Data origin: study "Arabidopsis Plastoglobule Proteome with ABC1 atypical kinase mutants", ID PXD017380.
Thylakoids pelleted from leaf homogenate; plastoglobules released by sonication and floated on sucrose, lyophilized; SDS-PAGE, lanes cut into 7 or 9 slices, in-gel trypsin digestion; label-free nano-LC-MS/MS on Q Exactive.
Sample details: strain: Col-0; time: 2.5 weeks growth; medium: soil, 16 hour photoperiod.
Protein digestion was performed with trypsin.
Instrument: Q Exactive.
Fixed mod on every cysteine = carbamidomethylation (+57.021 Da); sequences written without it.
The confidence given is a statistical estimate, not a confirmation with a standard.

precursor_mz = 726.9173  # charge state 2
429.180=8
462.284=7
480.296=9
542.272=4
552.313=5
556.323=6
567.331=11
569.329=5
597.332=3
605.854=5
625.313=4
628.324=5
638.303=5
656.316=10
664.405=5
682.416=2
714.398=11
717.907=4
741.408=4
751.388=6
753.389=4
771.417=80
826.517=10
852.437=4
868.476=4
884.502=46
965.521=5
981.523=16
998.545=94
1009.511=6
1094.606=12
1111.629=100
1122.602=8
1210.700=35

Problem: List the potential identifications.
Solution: ELVLNLGFSHPVK, 99%

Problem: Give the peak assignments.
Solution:
y10: 1111.63
y9: 998.55
y7: 771.42
y8: 884.50
y11: 1210.70
y9-NH3: 981.52
y10-NH3: 1094.61
y6: 714.40
y5: 567.33
y4: 480.30
y4-H2O: 462.28
y10++: 556.32
b6-H2O: 664.41
y11++: 605.85
b5: 569.33
prec-H2O++: 717.91
b6: 682.42

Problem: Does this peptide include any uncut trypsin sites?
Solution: No, none.